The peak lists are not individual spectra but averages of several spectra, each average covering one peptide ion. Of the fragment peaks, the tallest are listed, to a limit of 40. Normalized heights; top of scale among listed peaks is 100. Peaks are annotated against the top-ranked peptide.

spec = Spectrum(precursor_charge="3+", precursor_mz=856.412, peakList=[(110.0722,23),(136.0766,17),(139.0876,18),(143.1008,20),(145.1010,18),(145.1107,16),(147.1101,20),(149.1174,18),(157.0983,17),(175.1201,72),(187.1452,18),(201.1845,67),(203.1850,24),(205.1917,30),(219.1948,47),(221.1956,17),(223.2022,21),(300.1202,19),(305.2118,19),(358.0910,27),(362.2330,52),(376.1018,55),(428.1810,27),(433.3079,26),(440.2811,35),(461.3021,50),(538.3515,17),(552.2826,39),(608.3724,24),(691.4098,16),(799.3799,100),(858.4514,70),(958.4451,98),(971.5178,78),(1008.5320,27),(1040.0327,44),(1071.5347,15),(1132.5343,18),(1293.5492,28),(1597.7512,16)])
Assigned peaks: 175.1201 y1 +R | 552.2826 y4 +YVD | 958.4451 y8 | 1071.5347 y9 +L | 110.0722 imm(H) | 136.0766 imm(Y) | 305.2118 cleaved tag
Likeliest peptide: (+304.21)-C(+39.99)MTIPSDQLYLPGHDYVDR
Confidence: 60%
Runners-up: anything else [40%]

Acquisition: The sample under study is from Escherichia coli. Which fragmentation method? HCD.